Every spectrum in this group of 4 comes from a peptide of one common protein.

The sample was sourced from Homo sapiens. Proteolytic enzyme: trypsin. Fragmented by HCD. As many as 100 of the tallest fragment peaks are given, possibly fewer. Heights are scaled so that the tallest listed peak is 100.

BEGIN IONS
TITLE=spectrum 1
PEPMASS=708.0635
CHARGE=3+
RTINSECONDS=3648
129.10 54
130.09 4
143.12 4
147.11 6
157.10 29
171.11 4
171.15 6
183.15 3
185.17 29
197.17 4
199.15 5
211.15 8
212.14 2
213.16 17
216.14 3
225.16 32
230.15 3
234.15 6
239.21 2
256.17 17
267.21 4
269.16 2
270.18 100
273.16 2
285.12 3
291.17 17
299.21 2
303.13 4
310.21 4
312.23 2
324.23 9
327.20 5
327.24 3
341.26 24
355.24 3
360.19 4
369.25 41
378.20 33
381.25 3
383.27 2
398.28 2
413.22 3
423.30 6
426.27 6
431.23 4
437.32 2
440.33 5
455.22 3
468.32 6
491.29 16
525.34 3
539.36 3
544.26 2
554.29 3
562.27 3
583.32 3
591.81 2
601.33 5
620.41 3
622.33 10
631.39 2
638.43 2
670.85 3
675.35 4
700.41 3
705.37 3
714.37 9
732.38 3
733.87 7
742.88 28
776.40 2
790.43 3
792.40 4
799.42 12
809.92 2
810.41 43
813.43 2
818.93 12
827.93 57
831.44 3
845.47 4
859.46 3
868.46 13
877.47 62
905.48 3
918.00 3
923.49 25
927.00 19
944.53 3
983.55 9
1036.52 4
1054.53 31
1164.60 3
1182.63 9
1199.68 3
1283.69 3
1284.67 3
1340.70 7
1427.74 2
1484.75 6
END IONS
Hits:
1) GVLVVGIGSGTKMLTSMLSGSK, very high, 99%
Ion assignments:
129.10 → a2
130.09 → y1-NH3
143.12 → internal-GI-CO
147.11 → y1
157.10 → b2
171.11 → internal-GI
171.15 → internal-VV-CO
185.17 → internal-VL-CO
199.15 → internal-VV
212.14 → internal-TK-H2O
213.16 → internal-VL
216.14 → y2-H2O
230.15 → internal-TK
234.15 → y2
256.17 → internal-VVG
270.18 → b3
273.16 → y3-H2O
291.17 → y3
303.13 → internal-GSGT
312.23 → internal-VLV
327.20 → internal-VGIG
341.26 → a4
360.19 → y4-H2O
369.25 → b4
378.20 → y4
468.32 → b5
491.29 → y5
525.34 → b6
591.81 → y11++
620.41 → b7-H2O
622.33 → y6
638.43 → b7
670.85 → y13++
714.37 → y14++
733.87 → y15-H2O++
742.88 → y15++
792.40 → y8-H2O
799.42 → y16++
810.41 → y8
818.93 → y17-H2O++
827.93 → y17++
868.46 → y18-H2O++
877.47 → y18++
905.48 → y9-H2O
918.00 → y19-H2O++
923.49 → y9
927.00 → y19++
983.55 → y20++
1036.52 → y10-H2O
1054.53 → y10
1182.63 → y11
1199.68 → b13
1283.69 → y12
1340.70 → y13
1427.74 → y14
1484.75 → y15

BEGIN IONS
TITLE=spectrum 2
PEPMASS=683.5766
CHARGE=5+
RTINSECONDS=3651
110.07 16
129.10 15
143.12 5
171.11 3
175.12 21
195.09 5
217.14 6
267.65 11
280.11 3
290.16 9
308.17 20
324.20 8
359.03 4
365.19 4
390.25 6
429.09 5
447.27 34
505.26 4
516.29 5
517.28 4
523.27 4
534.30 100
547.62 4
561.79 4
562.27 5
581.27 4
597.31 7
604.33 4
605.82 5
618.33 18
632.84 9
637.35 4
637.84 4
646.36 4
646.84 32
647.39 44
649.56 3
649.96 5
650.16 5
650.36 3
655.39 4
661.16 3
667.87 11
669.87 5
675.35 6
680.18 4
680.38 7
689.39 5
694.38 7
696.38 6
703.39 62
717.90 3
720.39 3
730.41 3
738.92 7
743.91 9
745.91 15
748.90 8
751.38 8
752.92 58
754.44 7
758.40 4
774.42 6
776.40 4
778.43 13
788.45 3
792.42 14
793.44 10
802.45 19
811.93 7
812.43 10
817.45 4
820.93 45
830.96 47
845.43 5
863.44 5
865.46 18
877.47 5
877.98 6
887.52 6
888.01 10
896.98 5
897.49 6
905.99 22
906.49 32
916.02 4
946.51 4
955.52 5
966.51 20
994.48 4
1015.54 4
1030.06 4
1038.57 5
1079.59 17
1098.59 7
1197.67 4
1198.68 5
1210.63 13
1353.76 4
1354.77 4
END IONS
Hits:
1) IGHGGTLDSAARGVLVVGIGSGTKMLTSMLSGSKR, very high, 99%
Ion assignments:
110.07 → immonium H
143.12 → a2
171.11 → b2
175.12 → y1
195.09 → internal-GH
267.65 → y5++
290.16 → b3-H2O
308.17 → b3
324.20 → y6++
365.19 → b4
390.25 → y3
447.27 → y4
505.26 → b6-H2O
516.29 → y5-H2O
523.27 → b6
534.30 → y5
547.62 → y16+++
597.31 → b13++
604.33 → y18+++
605.82 → y11++
637.35 → y19+++
637.84 → b14-H2O++
646.84 → b14++
647.39 → y6
649.56 → y33^5
669.87 → y12++
680.18 → parent-NH3^5
680.38 → parent-NH3^5 isotope
694.38 → b15-H2O++
703.39 → b15++
720.39 → y13++
743.91 → b16-H2O++
748.90 → y14++
751.38 → b8
752.92 → b16++
778.43 → y7
792.42 → y15++
802.45 → b17++
811.93 → y16-H2O++
812.43 → y16-H2O++ isotope
820.93 → y16++
830.96 → b18++
865.46 → y8
877.47 → y17++
877.98 → y17++ isotope
896.98 → y18-H2O++
897.49 → y18-H2O++ isotope
905.99 → y18++
906.49 → y18++ isotope
916.02 → b20++
946.51 → y19-H2O++
955.52 → y19++
966.51 → y9
1030.06 → b23-NH3++
1038.57 → b23++
1079.59 → y10
1210.63 → y11

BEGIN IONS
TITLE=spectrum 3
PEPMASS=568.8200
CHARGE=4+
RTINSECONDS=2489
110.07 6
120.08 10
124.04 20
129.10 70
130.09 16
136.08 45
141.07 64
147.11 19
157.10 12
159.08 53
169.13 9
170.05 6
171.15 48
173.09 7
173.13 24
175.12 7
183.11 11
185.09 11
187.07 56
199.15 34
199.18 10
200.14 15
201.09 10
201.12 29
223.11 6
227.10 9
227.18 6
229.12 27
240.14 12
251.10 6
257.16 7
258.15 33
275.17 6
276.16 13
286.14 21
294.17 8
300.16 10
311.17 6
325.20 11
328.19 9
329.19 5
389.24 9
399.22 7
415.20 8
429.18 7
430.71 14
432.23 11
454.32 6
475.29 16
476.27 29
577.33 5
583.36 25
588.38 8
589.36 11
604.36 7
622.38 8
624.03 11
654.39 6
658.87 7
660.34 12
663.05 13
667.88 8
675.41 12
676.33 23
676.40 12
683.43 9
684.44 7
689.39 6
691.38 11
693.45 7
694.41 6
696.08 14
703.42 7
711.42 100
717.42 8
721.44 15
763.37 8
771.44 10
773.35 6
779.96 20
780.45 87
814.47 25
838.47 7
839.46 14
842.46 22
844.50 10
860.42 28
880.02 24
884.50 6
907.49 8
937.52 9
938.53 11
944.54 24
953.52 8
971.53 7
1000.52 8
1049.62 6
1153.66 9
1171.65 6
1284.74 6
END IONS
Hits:
1) GEVVEAKPARPVTVYSISLQ(+0.98)K, very high, 99%
Ion assignments:
129.10 → y1-H2O
130.09 → y1-NH3
136.08 → immonium Y
147.11 → y1
159.08 → a2
187.07 → b2
258.15 → a3
276.16 → y2
286.14 → b3
300.16 → internal-VEA
311.17 → internal-EAK-H2O
325.20 → internal-PAR
328.19 → internal-EVV
329.19 → internal-EAK
389.24 → y3
399.22 → internal-VVEA
476.27 → y4
589.36 → y5
622.38 → internal-PARPVT
658.87 → b13-H2O++
663.05 → y18+++
667.88 → b13++
696.08 → y19+++
717.42 → b14++
771.44 → y14-H2O++
780.45 → y14++
839.46 → y7
842.46 → b16++
844.50 → y15++
880.02 → y16++
938.53 → y8
944.54 → y17++

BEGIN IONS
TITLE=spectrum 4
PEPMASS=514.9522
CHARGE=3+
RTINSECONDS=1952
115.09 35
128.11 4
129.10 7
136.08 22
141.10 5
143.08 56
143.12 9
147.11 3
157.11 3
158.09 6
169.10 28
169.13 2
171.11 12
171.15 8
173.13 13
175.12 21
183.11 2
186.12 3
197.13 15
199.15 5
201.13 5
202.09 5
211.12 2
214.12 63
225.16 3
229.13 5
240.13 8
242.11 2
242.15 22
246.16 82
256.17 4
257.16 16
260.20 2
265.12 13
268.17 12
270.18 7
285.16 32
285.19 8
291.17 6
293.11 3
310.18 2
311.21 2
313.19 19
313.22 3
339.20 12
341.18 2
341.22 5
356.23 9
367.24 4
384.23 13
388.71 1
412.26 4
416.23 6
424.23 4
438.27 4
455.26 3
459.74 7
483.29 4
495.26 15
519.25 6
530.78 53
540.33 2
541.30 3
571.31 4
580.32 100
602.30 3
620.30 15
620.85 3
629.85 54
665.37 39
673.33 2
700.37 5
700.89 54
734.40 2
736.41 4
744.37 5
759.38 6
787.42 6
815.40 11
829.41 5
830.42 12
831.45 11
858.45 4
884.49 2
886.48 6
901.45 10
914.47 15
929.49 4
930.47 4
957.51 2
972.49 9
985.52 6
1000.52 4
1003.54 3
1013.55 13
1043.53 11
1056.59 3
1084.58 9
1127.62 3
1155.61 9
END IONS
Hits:
1) AAAAVVAAAARTGSEAR, very high, 99%
Ion assignments:
115.09 → a2
143.08 → b2
143.12 → internal-AV-CO
157.11 → y1-H2O
158.09 → y1-NH3
171.11 → internal-AV
171.15 → internal-VV-CO
175.12 → y1
186.12 → a3
199.15 → internal-VV
214.12 → b3
229.13 → y2-NH3
242.15 → internal-AAV
246.16 → y2
257.16 → a4
270.18 → internal-AVV
285.16 → b4
313.19 → internal-AAAV
341.22 → internal-AAVV
356.23 → a5
384.23 → b5
388.71 → y7++
424.23 → y8++
459.74 → y9++
483.29 → b6
495.26 → y10++
519.25 → y5
530.78 → y11++
571.31 → y12-H2O++
580.32 → y12++
602.30 → y6-H2O
620.30 → y6
620.85 → y13-H2O++
629.85 → y13++
665.37 → y14++
700.89 → y15++
736.41 → y16++
759.38 → y7-NH3
830.42 → y8-NH3
901.45 → y9-NH3
972.49 → y10-NH3
1043.53 → y11-NH3

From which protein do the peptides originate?
Pseudouridylate synthase TRUB1 (TRUB1, Q8WWH5).

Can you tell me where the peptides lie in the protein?
AAAAVVAAAARTGSEAR (39-55), IGHGGTLDSAARGVLVVGIGSGTKMLTSMLSGSKR (114-148), GVLVVGIGSGTKMLTSMLSGSK (126-147), GEVVEAKPARPVTVYSISLQK (217-237).

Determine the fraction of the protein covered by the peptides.
A total of 73 of 349 residues (21%).